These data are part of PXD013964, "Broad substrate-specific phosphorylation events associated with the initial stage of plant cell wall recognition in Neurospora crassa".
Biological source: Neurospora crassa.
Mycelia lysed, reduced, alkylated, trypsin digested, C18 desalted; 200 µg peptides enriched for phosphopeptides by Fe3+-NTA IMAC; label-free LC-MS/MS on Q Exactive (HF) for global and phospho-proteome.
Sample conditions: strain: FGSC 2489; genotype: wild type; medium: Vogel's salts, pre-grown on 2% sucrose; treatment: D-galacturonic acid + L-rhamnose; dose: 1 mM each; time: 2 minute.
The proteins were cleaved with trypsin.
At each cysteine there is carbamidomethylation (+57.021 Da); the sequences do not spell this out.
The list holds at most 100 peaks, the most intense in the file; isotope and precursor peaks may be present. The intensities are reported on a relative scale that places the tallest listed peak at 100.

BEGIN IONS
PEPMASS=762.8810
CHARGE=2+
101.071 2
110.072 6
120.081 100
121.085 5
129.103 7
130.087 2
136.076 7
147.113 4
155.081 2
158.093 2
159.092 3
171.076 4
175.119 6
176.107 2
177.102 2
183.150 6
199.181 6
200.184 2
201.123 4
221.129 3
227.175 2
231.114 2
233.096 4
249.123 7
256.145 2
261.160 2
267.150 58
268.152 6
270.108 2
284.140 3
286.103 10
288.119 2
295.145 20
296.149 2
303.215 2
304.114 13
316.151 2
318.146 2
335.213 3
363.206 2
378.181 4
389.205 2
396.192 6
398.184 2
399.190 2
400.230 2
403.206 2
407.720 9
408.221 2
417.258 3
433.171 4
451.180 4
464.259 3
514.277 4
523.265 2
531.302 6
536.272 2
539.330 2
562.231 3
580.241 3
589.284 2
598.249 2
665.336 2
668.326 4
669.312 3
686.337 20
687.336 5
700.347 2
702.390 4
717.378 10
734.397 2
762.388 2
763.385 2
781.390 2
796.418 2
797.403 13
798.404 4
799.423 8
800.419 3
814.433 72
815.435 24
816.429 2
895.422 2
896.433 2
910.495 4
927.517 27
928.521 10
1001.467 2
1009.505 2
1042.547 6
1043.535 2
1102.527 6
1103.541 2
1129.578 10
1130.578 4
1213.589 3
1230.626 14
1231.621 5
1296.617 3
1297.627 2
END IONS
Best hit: FFTSDLPWNNRK [near certain, 99%]
Mods: none
Calculated monoisotopic mass: 1523.7521 Da
Mass error: -3.1 ppm
Matched intensity: 75%
Protein: 1,4-alpha-glucan-branching enzyme (NCU05429, V5IQZ6)
Position in protein: 671-682
Taxon: Neurospora crassa
Stretches of unproven order: none
Assigned peaks: y1 +K at 147.113 | y2 +R at 303.215 | y3 +N at 417.258 | y4 +N at 531.302 | y5 +W at 717.378 | y6 +P at 814.433 | y6++ at 407.720 | y7 +L at 927.517 | y7++ at 464.259 | y8 +D at 1042.547 | y9 +S at 1129.578 | y10 +T at 1230.626 | b2 +FF at 295.145 | b3 +T at 396.192 | b5 +SD at 598.249 | y1-H2O at 129.103 | y1-NH3 at 130.087 | y3-NH3 at 400.230 | y4-NH3 at 514.277 | y5-NH3 at 700.347 | y6-NH3 at 797.403 | y7-NH3 at 910.495 | y10-NH3 at 1213.589 | b3-H2O at 378.181 | b5-H2O at 580.241 | a2 at 267.150 | FT-CO internal at 221.129 | FT-H2O internal at 231.114 | FT internal at 249.123 | PW-CO internal at 256.145 | PW internal at 284.140 | TSD-H2O internal at 286.103 | TSD internal at 304.114 | SDL internal at 316.151 | PWN internal at 398.184 | FTSD internal at 451.180 | PWNNR internal at 668.326 | Imm-F at 120.081 | Imm-W at 159.092 | Imm-F 13C at 121.085 | a2 13C at 268.152 | b2 13C at 296.149 | y6++ 13C at 408.221 | y6-NH3 13C at 798.404 | y6 13C at 815.435 | y7 13C at 928.521 | y9 13C at 1130.578 | y10 13C at 1231.621